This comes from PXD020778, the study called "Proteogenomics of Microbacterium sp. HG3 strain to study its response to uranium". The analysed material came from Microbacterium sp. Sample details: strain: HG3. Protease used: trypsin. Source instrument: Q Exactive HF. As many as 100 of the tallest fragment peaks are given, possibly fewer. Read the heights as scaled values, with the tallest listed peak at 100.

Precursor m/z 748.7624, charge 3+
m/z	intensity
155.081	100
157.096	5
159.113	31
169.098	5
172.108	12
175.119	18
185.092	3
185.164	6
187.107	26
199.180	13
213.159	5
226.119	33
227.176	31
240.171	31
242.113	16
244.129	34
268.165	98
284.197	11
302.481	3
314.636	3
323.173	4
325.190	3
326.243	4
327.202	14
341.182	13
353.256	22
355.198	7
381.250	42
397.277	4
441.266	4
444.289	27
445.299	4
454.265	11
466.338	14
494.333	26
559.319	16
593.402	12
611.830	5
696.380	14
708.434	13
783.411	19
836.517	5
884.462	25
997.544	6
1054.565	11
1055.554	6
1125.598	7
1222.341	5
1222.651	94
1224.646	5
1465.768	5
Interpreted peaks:
* 175.119 = y1
* 444.289 = y4
* 559.319 = y5
* 696.380 = y6
* 783.411 = y7
* 884.462 = y8
* 997.544 = y9
* 1054.565 = y10
* 1125.598 = y11
* 1222.651 = y12
* 611.830 = y12^2
* 1465.768 = y14
* 187.107 = b2
* 341.182 = b4
* 454.265 = b5
* 169.098 = b2-H2O
* 323.173 = b4-H2O
* 159.113 = a2
* 226.119 = int(PAG)
* 242.113 = int(SPG)
* 268.165 = int(PGI)
* 284.197 = int(GIL)
* 326.243 = int(LLV)
* 355.198 = int(SPGI)
* 381.250 = int(PGIL)
* 494.333 = int(PGILL)
* 593.402 = int(PGILLV)
Candidates, best first: {"VSPGILLVDKPAGLTSHDVVAR": "99%"}
PTMs: none
Mass error: +0.7 ppm
Share of listed intensity explained: 63%
Bonds covered: 14 of 21
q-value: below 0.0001
Source protein: tRNA pseudouridine synthase B (truB, A0AAD3X4A1)
Position in protein: 2-23
Precursor neutral mass: 2243.265 Da